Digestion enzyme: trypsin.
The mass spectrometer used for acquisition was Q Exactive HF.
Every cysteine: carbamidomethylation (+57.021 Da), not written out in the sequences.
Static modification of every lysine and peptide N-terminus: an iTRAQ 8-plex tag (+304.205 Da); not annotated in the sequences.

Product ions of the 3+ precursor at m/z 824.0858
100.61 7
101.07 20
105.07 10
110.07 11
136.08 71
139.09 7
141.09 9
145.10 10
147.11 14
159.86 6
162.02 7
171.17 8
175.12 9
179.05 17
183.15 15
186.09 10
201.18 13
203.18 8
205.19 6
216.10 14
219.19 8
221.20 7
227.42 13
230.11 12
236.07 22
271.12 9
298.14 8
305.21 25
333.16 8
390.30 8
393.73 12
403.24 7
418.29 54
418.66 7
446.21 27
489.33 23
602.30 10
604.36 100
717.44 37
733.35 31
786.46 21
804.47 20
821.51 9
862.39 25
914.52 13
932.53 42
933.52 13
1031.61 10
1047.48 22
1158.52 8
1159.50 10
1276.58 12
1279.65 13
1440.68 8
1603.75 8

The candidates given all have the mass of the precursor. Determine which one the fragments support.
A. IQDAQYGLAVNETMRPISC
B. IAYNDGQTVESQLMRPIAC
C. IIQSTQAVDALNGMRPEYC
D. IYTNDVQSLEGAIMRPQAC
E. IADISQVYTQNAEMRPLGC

E
Matched b and y ions by option: 2 for A, 3 for B, 2 for C, 2 for D and 15 for E.

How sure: secure, 99%
Labelled peaks:
101.07 → imm. Q
136.08 → imm. Y
179.05 → y1
186.09 → NA internal
216.10 → SQ internal
230.11 → TQ internal
236.07 → y2
390.30 → a1
418.29 → b1
446.21 → y4
489.33 → b2
602.30 → y5
604.36 → b3
717.44 → b4
733.35 → y6
786.46 → b5-H2O
804.47 → b5
862.39 → y7
914.52 → b6-H2O
932.53 → b6
1031.61 → b7
1047.48 → y9
1158.52 → y10-NH3
1276.58 → y11